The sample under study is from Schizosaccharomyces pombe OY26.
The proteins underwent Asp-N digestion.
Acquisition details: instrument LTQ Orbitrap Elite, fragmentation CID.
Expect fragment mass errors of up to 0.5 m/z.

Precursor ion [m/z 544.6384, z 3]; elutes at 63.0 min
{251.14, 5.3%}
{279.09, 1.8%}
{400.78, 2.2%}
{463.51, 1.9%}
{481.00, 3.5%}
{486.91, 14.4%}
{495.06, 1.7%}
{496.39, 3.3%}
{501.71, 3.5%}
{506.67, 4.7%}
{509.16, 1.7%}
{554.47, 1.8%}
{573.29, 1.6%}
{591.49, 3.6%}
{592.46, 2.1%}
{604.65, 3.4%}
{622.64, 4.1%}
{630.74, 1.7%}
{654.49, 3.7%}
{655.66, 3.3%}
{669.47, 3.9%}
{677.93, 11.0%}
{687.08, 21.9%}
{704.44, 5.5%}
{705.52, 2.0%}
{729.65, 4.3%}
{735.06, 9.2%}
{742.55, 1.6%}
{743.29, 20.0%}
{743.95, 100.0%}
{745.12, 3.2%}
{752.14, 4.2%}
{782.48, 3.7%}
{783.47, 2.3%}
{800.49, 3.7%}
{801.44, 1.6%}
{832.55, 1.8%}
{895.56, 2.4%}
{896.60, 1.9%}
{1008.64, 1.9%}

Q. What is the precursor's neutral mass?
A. With 1.00728 as the proton mass, (m/z − 1.00728) × 3 = 1630.893 Da.

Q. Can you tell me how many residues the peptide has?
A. Its length is 14 residues.

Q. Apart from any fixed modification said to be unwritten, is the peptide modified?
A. No, none to report.

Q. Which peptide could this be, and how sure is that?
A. DYAKLLKPKADELQ, 99%

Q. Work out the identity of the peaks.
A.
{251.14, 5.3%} a2
{279.09, 1.8%} ?
{400.78, 2.2%} y7²⁺
{463.51, 1.9%} ?
{481.00, 3.5%} ?
{486.91, 14.4%} ?
{495.06, 1.7%} ?
{496.39, 3.3%} ?
{501.71, 3.5%} ?
{506.67, 4.7%} ?
{509.16, 1.7%} ?
{554.47, 1.8%} ?
{573.29, 1.6%} ?
{591.49, 3.6%} b5
{592.46, 2.1%} ?
{604.65, 3.4%} ?
{622.64, 4.1%} b11²⁺
{630.74, 1.7%} ?
{654.49, 3.7%} ?
{655.66, 3.3%} ?
{669.47, 3.9%} ?
{677.93, 11.0%} ?
{687.08, 21.9%} b12²⁺
{704.44, 5.5%} b6
{705.52, 2.0%} b6 13C
{729.65, 4.3%} ?
{735.06, 9.2%} ?
{742.55, 1.6%} ?
{743.29, 20.0%} b13²⁺
{743.95, 100.0%} ?
{745.12, 3.2%} ?
{752.14, 4.2%} ?
{782.48, 3.7%} y7-H2O
{783.47, 2.3%} ?
{800.49, 3.7%} y7
{801.44, 1.6%} y7 13C
{832.55, 1.8%} b7
{895.56, 2.4%} ?
{896.60, 1.9%} ?
{1008.64, 1.9%} ?

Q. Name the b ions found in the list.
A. b5, b6, b7, b11, b12 and b13.